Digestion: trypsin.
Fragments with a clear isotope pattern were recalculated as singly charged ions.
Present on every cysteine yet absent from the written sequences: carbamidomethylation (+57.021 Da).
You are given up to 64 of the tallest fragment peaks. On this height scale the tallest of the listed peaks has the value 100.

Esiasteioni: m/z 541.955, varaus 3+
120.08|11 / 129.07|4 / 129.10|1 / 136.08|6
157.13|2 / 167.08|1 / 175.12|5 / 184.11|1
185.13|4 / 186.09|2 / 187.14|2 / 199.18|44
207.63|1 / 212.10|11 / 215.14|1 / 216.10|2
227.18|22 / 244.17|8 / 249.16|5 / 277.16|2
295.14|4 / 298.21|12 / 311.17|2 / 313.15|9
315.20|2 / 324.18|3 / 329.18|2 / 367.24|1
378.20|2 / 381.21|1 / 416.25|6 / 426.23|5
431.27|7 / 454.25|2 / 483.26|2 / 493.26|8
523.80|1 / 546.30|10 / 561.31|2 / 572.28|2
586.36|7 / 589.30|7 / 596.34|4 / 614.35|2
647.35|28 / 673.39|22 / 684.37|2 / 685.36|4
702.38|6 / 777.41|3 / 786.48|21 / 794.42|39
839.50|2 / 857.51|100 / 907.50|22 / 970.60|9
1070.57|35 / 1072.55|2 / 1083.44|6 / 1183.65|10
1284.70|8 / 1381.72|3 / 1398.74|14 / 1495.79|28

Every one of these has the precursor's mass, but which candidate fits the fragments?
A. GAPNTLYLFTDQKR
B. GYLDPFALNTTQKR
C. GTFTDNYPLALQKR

GAPNTLYLFTDQKR, listed as A. The number of matched b and y ions is 14 for A, 3 for B and 2 for C.

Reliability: 99%
Fragment ions: y6 at 794.42, y8 at 1070.57, y12 at 1495.79, y5 at 647.35, y7 at 907.50, y11 at 1398.74, immonium F at 120.08, y4 at 546.30, y9 at 1183.65, PNT internal at 313.15, y10 at 1284.70, PNTLY internal at 589.30, y3 at 431.27, immonium Y at 136.08, PNTLYL internal at 702.38, y1 at 175.12, PNTL internal at 426.23, PNT-H2O internal at 295.14, b2 at 129.07, y11-NH3 at 1381.72, y5²⁺ at 324.18, NTL internal at 329.18, NTL-H2O internal at 311.17, y7²⁺ at 454.25, TLY internal at 378.20, y3-NH3²⁺ at 207.63